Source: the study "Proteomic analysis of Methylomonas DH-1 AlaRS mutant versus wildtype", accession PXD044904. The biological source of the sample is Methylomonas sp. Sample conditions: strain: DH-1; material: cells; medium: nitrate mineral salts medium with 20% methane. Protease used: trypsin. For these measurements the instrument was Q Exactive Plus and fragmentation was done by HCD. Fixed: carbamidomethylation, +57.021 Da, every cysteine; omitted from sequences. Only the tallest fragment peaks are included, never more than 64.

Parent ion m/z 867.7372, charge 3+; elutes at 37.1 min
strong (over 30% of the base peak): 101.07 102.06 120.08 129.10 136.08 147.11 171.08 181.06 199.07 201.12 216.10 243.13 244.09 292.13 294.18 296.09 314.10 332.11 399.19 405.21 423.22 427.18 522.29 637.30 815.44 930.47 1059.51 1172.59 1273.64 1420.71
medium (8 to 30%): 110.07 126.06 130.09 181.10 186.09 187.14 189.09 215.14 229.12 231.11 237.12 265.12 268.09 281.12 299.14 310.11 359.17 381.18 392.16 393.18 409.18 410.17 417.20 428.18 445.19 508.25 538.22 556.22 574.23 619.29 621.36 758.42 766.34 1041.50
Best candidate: ESDLENTTYQFTLEDGHVVEFK [0.99]
Theoretical neutral mass: 2600.1918 Da | Share of listed intensity explained: 79% | Cleavages seen: 15 of 21 | Measured neutral mass: 2600.190 Da
Assignments:
imm Q	101.07
a1	102.06
imm H	110.07
imm F	120.08
y1-H2O	129.10
y1-NH3	130.09
imm Y	136.08
y1	147.11
internal-TL-CO	187.14
a2	189.09
b2-H2O	199.07
internal-DL-CO	201.12
internal-TL	215.14
internal-NT	216.10
internal-DL	229.12
internal-TY-CO	237.12
internal-LE	243.13
internal-EN	244.09
internal-TY	265.12
internal-YQ	292.13
y2	294.18
internal-DGH	310.11
b3-H2O	314.10
b3	332.11
internal-TYQ	393.18
y3-H2O	405.21
internal-DGHV	409.18
a4	417.20
y3	423.22
b4-H2O	427.18
b4	445.19
y4	522.29
b5-H2O	556.22
b5	574.23
y5	621.36
y6	758.42
y7	815.44
y8	930.47
y9-H2O	1041.50
y9	1059.51
y10	1172.59
y11	1273.64
y12	1420.71